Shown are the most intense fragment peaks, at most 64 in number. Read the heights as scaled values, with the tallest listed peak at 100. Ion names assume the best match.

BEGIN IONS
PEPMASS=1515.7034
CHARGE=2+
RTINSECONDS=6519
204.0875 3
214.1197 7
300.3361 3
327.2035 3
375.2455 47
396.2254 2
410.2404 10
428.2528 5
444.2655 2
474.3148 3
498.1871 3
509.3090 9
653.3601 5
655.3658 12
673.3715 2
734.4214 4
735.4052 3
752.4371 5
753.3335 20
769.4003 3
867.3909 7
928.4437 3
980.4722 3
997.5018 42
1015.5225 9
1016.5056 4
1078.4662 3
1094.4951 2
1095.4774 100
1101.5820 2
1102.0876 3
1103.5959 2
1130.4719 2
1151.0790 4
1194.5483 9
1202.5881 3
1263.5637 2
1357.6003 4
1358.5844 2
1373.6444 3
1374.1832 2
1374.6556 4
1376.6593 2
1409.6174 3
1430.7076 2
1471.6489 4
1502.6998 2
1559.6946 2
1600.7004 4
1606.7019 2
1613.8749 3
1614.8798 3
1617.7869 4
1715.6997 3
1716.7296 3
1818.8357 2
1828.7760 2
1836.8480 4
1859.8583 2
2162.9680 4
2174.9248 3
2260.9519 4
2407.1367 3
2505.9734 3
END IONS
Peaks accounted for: 375.25: y3 | 753.33: y6 | 867.39: y7 | 1095.48: y9 | 1194.55: y10 | 1357.60: y11 | 1471.65: y12 | 1600.70: y13 | 1715.70: y14 | 1828.78: y15 | 2260.95: y19 | 214.12: b2 | 327.20: b3 | 428.25: b4 | 1202.59: b12 | 1430.71: b14 | 1836.85: b17 | 444.27: y4-98 | 655.37: y6-98 | 769.40: y7-98 | 997.50: y9-98 | 1078.47: y9-17 | 1502.70: y13-98 | 1859.86: y16-98 | 2162.97: y19-98 | 410.24: b4-18 | 509.31: b5-18 | 653.36: b7-18 | 752.44: b8-18 | 1818.84: b17-18
Best match: NVLTVGSVSSEELDENYVPMNPNS[+79.9663]PPR[+6.0201] 99%
Chemical formula: C119[13C]6H199N34O49PS
Calculated monoisotopic mass: 3029.3785 Da
Error: +4.5 ppm
Matched intensity: 76%
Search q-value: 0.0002
From protein: GRB2-associated-binding protein 1 (GAB1, Q13480)
Location: 431-457
Residues whose order the peaks leave open: N1-V2, V5-V8, S9-E12, P19-M20, P22-S24, P25-R27

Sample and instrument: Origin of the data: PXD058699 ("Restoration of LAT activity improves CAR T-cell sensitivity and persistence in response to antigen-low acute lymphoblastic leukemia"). Origin (species): Homo sapiens. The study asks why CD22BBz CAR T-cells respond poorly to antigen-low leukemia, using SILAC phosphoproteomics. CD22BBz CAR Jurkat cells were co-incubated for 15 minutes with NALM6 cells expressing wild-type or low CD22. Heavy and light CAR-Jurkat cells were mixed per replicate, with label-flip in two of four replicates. Conditions of this sample: strain: Jurkat (CD22BBz CAR clone) co-incubated with NALM6; material: cells; time: 15 min co-incubation; extract: phosphopeptides (TiO2 and Fe-NTA enrichment); fraction: high pH fraction 11. The digesting enzyme was trypsin. MS/MS on Q Exactive HF-X, fragmentation by HCD.